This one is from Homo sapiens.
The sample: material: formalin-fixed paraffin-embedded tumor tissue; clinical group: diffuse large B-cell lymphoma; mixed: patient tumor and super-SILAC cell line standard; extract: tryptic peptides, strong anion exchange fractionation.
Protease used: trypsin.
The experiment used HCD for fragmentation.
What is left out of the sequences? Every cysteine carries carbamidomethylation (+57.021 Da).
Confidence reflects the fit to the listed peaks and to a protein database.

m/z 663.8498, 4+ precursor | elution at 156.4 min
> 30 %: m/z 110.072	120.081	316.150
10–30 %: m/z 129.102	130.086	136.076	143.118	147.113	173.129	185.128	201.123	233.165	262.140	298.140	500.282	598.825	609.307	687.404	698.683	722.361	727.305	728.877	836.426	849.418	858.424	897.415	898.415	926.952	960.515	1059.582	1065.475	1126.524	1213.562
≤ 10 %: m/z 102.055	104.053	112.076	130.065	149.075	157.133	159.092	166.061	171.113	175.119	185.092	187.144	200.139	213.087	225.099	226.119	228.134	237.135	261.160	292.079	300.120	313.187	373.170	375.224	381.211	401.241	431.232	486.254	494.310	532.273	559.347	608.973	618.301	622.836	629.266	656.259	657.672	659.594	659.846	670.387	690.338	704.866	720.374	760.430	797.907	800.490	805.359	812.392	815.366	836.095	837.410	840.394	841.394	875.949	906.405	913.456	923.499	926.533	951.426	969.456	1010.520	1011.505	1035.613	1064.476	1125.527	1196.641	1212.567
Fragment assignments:
- 147.113: y1
- 262.140: y2
- 375.224: y3
- 559.347: y5
- 687.404: y6
- 800.490: y7
- 313.187: y8 3+
- 622.836: y11 2+
- 728.877: y13 2+
- 486.254: y13 3+
- 171.113: b1
- 960.515: b8
- 1059.582: b9
- 1196.641: b10
- 598.825: b10 2+
- 704.866: b12 2+
- 858.424: b15 2+
- 926.952: b16 2+
- 618.301: b16 3+
- 698.683: b18 3+
- 722.361: b19 3+
- 836.095: b22 3+
- 129.102: y1-H2O
- 130.086: y1-NH3
- 849.418: b15-H2O 2+
- 143.118: a1
- 659.594: precursor-NH3 4+
- 157.133: int(AL-CO)
- 185.092: int(PD-CO)
- 185.128: int(AL)
- 213.087: int(PD)
- 225.099: int(SH)
- 237.135: int(VH)
- 102.055: immonium E
- 110.072: immonium H
- 120.081: immonium F
- 136.076: immonium Y
- 659.846: precursor-NH3 4+ isotope
- 836.426: b22 3+ isotope
Peptide: (+42.01)-KAVKNFTEVHPDYGSHIQALLDK, 98%
Mods: acetylation on the N-terminus
Elemental formula: C120H186N32O36
Calculated monoisotopic mass: 2651.3708 Da
Backbone bonds with an ion: 13 of 22
Protein: Catalase (CAT, P04040)
Protein positions: 477-499
Precursor neutral mass: 2651.370 Da